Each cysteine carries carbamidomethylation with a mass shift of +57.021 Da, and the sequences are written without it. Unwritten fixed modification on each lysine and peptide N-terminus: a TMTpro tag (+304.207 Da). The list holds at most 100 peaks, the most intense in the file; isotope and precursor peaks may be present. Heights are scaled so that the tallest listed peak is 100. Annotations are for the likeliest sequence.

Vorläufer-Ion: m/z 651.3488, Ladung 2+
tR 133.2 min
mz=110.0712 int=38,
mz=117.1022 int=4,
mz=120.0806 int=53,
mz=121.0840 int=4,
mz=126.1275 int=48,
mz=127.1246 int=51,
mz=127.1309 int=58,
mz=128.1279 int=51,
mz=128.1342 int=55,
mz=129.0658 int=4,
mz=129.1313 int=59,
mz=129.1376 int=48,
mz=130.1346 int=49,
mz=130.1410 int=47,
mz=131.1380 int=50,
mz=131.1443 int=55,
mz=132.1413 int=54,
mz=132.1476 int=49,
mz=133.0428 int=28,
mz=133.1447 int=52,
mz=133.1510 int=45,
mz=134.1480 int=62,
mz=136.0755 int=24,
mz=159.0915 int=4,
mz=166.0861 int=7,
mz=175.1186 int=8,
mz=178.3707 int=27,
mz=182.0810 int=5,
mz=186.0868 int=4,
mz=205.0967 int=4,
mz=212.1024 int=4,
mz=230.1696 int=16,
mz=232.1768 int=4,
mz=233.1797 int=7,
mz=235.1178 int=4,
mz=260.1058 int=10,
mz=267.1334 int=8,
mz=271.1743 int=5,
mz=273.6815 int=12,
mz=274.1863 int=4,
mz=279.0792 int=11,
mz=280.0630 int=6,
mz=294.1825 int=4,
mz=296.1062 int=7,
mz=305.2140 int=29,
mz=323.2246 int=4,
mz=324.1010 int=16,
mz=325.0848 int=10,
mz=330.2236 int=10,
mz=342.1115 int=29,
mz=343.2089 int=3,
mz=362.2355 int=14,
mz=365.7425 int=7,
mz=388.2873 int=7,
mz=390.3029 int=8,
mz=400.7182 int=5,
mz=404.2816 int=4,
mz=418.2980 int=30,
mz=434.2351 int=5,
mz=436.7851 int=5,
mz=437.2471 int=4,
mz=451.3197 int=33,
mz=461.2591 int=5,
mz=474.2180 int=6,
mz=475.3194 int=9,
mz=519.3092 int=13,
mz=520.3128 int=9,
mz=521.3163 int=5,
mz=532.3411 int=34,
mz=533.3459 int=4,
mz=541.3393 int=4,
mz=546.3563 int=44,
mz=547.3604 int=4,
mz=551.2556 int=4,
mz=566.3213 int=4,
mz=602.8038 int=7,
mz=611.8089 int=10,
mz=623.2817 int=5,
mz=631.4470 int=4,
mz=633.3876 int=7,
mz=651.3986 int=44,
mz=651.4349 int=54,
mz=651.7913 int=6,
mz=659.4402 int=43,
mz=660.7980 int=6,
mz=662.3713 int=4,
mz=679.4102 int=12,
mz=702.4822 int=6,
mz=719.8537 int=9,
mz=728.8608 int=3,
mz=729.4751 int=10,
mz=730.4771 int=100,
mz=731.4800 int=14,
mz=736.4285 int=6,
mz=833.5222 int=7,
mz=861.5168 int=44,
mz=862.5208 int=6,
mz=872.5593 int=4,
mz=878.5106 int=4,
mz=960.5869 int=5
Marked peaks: 182.08 = y(1) +Y | 342.11 = y(2) +C | 418.30 = b(1) +I | 546.36 = b(2) +Q | 659.44 = b(3) +L | 730.48 = b(4) +A | 861.52 = b(5) +M | 960.59 = b(6) +V | 324.10 = y(2)-H2O | 390.30 = a(1) | 631.45 = a(3) | 702.48 = a(4) | 833.52 = a(5) | 133.04 = imm. C(cam) | 136.08 = imm. Y | 305.21 = whole tag | 126.13 = reporter ion | 127.12 = reporter ion | 127.13 = reporter ion | 128.13 = reporter ion | 128.13 = reporter ion | 129.13 = reporter ion | 129.14 = reporter ion | 130.13 = reporter ion | 130.14 = reporter ion | 131.14 = reporter ion | 131.14 = reporter ion | 132.14 = reporter ion | 132.15 = reporter ion | 133.14 = reporter ion | 133.15 = reporter ion | 134.15 = reporter ion | 547.36 = b(2) 13C | 731.48 = b(4) 13C | 862.52 = b(5) 13C
Match: IQLAMVCY, probability 99%
Precursor error: -1.0 ppm
Matched intensity: 66%
Bond coverage: 7 of 7
Protein: Glutathione S-transferase Mu 2 (Gstm2, P15626)
Position in protein: 109-116
Taxon: Mus musculus
Specificity: one end was not made by the enzyme
Order not fixed by the main ion series: none

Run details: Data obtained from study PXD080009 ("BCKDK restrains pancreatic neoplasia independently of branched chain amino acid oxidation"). The origin of the sample is Mus musculus. Recorded for this sample: material: pancreas tissue; extract: phosphopeptide enrichment (Fe-NTA). Proteins were proteolysed with trypsin. Instrument = Orbitrap Fusion Lumos; fragmentation = HCD.